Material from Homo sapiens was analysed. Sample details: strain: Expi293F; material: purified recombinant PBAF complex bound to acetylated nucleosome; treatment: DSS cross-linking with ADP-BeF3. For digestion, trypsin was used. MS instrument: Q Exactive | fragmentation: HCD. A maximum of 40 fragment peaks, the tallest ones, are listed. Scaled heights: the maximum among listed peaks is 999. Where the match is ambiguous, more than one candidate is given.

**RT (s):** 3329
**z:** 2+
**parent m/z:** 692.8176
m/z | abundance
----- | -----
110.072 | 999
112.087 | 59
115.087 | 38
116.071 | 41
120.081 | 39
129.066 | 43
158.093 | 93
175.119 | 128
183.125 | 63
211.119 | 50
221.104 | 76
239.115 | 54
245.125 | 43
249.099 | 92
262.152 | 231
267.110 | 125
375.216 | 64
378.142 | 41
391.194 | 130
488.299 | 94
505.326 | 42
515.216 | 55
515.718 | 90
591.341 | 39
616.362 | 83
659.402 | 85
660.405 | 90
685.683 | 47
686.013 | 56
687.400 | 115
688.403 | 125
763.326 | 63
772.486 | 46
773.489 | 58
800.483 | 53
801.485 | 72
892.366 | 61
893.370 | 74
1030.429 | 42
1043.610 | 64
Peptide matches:
1) ILEHEEQDESR, 0.99
Elemental formula: C56H89N17O24; Calculated mass: 1383.6266 Da; Precursor error: -4.3 ppm; Share of listed intensity explained: 55%; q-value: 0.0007; Organism: Homo sapiens; Stretches of unproven order: I1-E3, E6-D8
Fragment assignments: 110.072 -> Imm-H, 112.087 -> Imm-R-NH3, 158.093 -> y1-NH3, 175.119 -> y1, 239.115 -> int EH-CO, 245.125 -> y2-NH3, 249.099 -> int EH-H2O, 262.152 -> y2, 267.110 -> int EH, 391.194 -> y3, 515.216 -> y8++, 763.326 -> y6, 892.366 -> y7